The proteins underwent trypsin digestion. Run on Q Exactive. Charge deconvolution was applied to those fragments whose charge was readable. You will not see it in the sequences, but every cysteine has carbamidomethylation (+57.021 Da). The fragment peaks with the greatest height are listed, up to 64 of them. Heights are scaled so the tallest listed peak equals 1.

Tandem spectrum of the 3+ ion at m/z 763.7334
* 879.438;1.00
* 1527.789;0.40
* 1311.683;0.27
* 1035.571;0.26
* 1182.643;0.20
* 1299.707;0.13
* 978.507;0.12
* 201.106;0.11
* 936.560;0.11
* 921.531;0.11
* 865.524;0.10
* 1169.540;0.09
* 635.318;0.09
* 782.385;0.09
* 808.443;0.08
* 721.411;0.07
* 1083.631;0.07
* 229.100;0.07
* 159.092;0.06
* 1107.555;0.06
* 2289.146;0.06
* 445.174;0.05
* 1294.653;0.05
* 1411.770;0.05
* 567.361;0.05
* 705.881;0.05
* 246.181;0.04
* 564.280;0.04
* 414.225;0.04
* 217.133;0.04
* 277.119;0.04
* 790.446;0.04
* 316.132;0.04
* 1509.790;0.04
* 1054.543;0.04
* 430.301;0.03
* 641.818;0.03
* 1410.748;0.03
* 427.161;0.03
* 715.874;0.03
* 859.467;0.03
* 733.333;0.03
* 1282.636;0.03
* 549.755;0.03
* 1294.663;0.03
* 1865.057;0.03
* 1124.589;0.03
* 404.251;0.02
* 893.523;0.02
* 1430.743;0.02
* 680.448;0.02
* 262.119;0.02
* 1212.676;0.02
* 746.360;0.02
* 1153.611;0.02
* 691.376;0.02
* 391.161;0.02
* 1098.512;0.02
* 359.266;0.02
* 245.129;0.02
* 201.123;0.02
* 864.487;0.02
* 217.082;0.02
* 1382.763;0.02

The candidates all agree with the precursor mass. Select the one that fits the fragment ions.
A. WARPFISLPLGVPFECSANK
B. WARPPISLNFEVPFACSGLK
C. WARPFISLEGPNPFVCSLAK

WARPPISLNFEVPFACSGLK, candidate B. Matches (b and y ions) = 1 for A, 16 for B and 1 for C.

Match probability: 99%
Peak labels:
- imm W, 159.092
- int. IS, 201.123
- int. PF-CO, 217.133
- int. PF, 245.129
- int. NF, 262.119
- int. FE, 277.119
- int. NFE, 391.161
- y4, 404.251
- b3, 414.225
- y5, 564.280
- y6, 635.318
- b12(2+), 705.881
- b6, 721.411
- y7, 782.385
- b7, 808.443
- y8, 879.438
- b8, 921.531
- y9, 978.507
- b9, 1035.571
- y10, 1107.555
- b10, 1182.643
- b11-NH3, 1294.653
- b11, 1311.683
- a12, 1382.763
- b12, 1410.748